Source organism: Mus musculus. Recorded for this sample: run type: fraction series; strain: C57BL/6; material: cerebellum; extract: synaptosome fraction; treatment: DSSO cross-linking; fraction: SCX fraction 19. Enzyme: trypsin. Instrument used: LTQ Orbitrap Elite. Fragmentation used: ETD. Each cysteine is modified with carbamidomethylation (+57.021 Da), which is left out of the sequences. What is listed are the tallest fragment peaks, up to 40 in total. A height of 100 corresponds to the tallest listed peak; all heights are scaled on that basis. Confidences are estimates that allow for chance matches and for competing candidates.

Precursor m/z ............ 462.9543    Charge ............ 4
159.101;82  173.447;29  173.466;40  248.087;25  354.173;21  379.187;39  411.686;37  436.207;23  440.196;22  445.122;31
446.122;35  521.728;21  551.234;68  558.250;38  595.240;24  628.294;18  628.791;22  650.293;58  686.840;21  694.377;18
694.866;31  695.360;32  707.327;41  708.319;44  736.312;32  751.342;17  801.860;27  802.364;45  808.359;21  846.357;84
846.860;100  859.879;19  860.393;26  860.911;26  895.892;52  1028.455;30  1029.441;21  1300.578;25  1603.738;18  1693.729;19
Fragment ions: 159.101 is z1, 248.087 is c2, 354.173 is z6^2+, 379.187 is z3, 411.686 is z7^2+, 436.207 is z4, 440.196 is z8^2+, 521.728 is z9^2+, 551.234 is z5, 595.240 is c5, 628.294 is z11^2+, 628.791 is z11^2+ isotope, 650.293 is c11^2+, 707.327 is z6, 736.312 is c13^2+, 751.342 is c6, 801.860 is z14^2+, 802.364 is z14^2+ isotope, 808.359 is c7, 846.357 is c15^2+, 846.860 is c15^2+ isotope, 1028.455 is c9, 1603.738 is z14+1
Rank 1: DDYPSRGYGDRDGYGR
Assignment confidence: confident
Formula: C77H109N25O29; Calculated monoisotopic mass: 1847.7823 Da; Explained intensity: 63%; Bonds covered: 11 of 15